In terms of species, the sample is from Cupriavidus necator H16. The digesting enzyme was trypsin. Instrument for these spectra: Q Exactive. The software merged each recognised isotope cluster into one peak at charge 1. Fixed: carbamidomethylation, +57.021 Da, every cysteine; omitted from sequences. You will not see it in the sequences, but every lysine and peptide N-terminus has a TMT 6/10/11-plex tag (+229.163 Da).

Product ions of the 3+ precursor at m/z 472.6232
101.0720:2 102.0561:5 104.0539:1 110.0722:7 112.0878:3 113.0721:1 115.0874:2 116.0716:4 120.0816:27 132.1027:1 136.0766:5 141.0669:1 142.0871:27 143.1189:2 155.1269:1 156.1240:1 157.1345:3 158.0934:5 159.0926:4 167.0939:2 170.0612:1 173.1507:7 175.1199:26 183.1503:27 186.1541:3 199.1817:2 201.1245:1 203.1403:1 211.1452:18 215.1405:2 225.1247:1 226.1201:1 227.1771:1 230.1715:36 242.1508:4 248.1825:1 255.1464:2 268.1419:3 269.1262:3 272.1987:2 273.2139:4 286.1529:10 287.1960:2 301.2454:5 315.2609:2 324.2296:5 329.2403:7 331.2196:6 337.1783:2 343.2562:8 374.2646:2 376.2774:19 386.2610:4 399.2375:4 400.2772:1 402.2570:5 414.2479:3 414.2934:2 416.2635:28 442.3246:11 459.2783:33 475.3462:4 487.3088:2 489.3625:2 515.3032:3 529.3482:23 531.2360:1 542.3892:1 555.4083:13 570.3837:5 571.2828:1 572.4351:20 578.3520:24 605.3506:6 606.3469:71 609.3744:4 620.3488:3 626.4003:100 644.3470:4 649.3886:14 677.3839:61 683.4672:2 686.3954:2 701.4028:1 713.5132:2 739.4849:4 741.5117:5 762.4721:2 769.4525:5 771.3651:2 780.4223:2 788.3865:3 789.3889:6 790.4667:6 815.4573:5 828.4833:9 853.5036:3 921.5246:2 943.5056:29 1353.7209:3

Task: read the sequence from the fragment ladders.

The precursor appears at m/z 472.6232 with charge 3+; its neutral mass is 1414.848 Da.

y-ion ladder, read starting at the C-terminus, from H2O plus a proton (19.018):
y1 175.1199: +156.1021 = R
y3 416.2635: +241.1436 = perhaps L/I + Q (order unknown)
y4 529.3482: +113.0847 = L/I
y5 626.4003: +97.0521 = P
y6 739.4849: +113.0846 = L/I
Subtracting the last y ion from MH+: 676.37 = residues not identified by this step

b ions, from the N-terminus, starting at a proton (1.007):
b1 331.2196: +330.2123 = T with the terminal +229.16
b2 402.2570: +71.0374 = A
b3 459.2783: +57.0213 = G
b4 606.3469: +147.0686 = F
b5 677.3839: +71.0370 = A
b6 790.4667: +113.0828 = L/I

Together the steps give TAGFALPL(241.1436 Da)R, with each open stretch written as its mass. I and L are not distinguished.

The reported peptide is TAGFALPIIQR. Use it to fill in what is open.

241.1436: IQ, 241.143 by calculation
Its calculated mass is 1414.850 Da, and the precursor gives 1414.848.

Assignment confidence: 99%
Peak identities: Imm-Q = 101.0720, Imm-R-NH3 = 112.0878, Imm-F = 120.0816, y1-NH3 = 158.0934, y1 = 175.1199, LP-CO internal = 183.1503, II-CO internal = 199.1817, LP internal = 211.1452, II internal = 227.1771, tag ion = 230.1715, IQ internal = 242.1508, y2-NH3 = 286.1529, LPI internal = 324.2296, b1 = 331.2196, a2 = 374.2646, y3-NH3 = 399.2375, b2 = 402.2570, y3 = 416.2635, b3 = 459.2783, y4 = 529.3482, a4 = 578.3520, b4 = 606.3469, y5-NH3 = 609.3744, y5 = 626.4003, a5 = 649.3886, b5 = 677.3839, y6 = 739.4849, a6 = 762.4721, b6 = 790.4667